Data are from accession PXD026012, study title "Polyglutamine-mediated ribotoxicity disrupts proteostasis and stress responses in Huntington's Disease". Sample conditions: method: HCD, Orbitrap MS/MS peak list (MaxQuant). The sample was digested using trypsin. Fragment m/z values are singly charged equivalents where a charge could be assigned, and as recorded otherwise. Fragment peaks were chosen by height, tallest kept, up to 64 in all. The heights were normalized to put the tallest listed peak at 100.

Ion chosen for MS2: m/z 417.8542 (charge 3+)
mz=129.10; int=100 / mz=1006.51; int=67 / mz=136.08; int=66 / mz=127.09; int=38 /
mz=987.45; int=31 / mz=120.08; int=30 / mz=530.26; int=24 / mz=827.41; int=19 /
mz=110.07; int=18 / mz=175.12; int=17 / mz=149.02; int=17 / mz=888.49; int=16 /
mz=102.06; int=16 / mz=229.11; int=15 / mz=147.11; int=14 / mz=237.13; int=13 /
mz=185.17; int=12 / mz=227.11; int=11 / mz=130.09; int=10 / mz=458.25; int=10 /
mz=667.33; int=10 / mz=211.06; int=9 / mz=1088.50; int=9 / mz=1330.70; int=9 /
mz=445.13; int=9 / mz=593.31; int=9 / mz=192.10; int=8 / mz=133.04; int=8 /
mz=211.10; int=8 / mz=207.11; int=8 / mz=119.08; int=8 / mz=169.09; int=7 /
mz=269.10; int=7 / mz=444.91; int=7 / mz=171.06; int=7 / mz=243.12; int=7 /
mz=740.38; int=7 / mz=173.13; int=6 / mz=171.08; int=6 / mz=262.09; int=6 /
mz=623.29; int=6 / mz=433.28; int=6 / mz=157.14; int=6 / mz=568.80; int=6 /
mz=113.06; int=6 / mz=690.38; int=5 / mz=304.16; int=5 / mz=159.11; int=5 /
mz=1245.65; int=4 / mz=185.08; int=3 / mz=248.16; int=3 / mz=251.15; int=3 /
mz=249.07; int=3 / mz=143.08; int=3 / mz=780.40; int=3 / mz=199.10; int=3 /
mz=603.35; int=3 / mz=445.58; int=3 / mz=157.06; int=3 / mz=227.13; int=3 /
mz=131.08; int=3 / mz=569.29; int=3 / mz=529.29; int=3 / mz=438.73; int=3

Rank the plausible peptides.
{"YTC[Carbamidomethyl]SFC[Carbamidomethyl]GKTK": "99%"}

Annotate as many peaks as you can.
129.10 = y1-H2O | 136.08 = immonium Y | 987.45 = y8 | 120.08 = immonium F | 827.41 = y7 | 147.11 = y1 | 237.13 = a2 | 130.09 = y1-NH3 | 1088.50 = y9 | 593.31 = y5 | 133.04 = immonium C(cam) | 740.38 = y6 | 433.28 = y4 | 248.16 = y2

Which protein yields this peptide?
Large ribosomal subunit protein eL43 (RPL37A, P61513, Homo sapiens), residues 37 to 46 (not unique: other genes encoding it, 2).

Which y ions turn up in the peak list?
y1, y2, y4, y5, y6, y7, y8 and y9.

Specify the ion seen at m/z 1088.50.
The signal at m/z 1088.50 corresponds to y9, namely the last 9 residues (TCSFCGKTK), charge 1+.